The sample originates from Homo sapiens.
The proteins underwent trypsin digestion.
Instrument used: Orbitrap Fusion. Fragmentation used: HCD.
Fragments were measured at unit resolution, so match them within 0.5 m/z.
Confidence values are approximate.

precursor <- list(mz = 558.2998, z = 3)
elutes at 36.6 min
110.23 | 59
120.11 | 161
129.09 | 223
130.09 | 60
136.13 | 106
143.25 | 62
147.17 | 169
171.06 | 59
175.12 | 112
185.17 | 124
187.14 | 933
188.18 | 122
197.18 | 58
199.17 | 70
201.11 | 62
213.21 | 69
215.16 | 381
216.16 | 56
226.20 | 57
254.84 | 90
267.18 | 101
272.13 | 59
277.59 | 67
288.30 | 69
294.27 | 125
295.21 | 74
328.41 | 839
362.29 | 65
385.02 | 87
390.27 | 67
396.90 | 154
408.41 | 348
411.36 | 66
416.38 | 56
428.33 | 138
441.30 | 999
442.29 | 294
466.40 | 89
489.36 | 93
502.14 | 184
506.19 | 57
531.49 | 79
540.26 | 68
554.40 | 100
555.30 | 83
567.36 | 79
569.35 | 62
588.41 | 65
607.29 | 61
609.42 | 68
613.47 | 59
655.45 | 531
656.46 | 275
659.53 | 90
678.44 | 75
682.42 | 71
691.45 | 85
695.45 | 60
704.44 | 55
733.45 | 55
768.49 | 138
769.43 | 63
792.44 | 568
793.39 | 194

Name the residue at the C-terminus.
Arginine, i.e. R.

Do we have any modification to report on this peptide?
Yes, as follows: oxidation on M7.

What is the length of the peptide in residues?
Residues: 16.

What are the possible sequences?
{"KAPGGPM[+15.9949]LLPQTYGAR": "almost certain"}

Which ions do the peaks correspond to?
imm Y 136.13, y1 175.12, b6++ 254.84, b7++ 328.41, b8++ 385.02, y7++ 396.90, b5 411.36, b9++ 441.30, y4 466.40, y5 567.36, b7 655.45, b7 M+1 656.46, y6 695.45, b8 768.49, b8 M+1 769.43, y7 792.44, y7 M+1 793.39

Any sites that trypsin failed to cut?
1, on the C-terminal side of K1.

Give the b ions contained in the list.
b5, b6, b7, b8 and b9.

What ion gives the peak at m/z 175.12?
The peak at m/z 175.12 belongs to y1, i.e. the last residue (R), charge 1+.

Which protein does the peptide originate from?
Spliceosome associated factor 3, U4/U6 recycling protein (SART3, Q15020), residues 891 to 906.